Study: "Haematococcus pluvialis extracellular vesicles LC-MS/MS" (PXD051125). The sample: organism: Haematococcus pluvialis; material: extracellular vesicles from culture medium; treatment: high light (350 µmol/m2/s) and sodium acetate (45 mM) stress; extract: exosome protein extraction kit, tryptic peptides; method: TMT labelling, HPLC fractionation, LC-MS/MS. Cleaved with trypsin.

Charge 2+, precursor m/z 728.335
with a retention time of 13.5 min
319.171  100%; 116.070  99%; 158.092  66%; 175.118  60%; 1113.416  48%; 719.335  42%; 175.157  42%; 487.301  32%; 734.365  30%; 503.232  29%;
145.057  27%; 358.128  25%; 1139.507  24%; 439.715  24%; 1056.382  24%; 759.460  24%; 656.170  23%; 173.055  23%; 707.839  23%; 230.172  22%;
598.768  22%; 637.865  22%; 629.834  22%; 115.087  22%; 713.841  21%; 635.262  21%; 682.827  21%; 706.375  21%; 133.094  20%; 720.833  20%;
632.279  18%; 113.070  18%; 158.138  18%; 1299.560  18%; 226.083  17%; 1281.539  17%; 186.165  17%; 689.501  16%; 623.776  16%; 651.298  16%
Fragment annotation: y1 = 175.118 | y3 = 319.171 | y7 = 635.262 | y11 = 1056.382 | y12 = 1113.416 | b3 = 487.301 | b5 = 734.365 | b12 = 1281.539 | y1-NH3 = 158.092 | prec-H2O^2 = 719.335
Potential peptides:
* [TMT6plex]-LGSSC[Carbamidomethyl]SGSGDSGR | 99%
Calculated mass: 1454.6623 Da
Matched intensity: 38%
Bond coverage: 7 of 12
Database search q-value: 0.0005
Measured neutral mass: 1454.655 Da